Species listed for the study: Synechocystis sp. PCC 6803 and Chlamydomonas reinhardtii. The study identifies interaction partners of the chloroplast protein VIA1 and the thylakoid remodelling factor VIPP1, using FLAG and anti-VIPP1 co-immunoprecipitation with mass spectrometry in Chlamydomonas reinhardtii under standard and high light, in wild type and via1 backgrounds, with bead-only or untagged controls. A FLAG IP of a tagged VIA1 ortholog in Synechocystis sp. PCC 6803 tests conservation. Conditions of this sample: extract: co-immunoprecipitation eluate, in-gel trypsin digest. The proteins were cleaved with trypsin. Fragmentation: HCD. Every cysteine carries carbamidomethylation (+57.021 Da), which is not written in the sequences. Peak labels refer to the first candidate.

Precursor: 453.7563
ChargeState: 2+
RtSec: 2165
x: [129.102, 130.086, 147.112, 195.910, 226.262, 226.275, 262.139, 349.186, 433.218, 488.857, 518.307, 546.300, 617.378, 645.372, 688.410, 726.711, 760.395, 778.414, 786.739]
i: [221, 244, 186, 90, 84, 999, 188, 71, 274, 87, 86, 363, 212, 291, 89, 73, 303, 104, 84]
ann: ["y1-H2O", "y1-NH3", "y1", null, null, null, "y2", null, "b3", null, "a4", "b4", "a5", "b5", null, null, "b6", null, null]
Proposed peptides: {"RFELVDK": "high"}
PTMs: none
Molecular formula: C41H67N11O12
Explained intensity: 58%
From protein: Uncharacterized protein (CHLRE_06g250450v5, A0A2K3DLW1)
Location: 362-368
Observed mass: 905.498 Da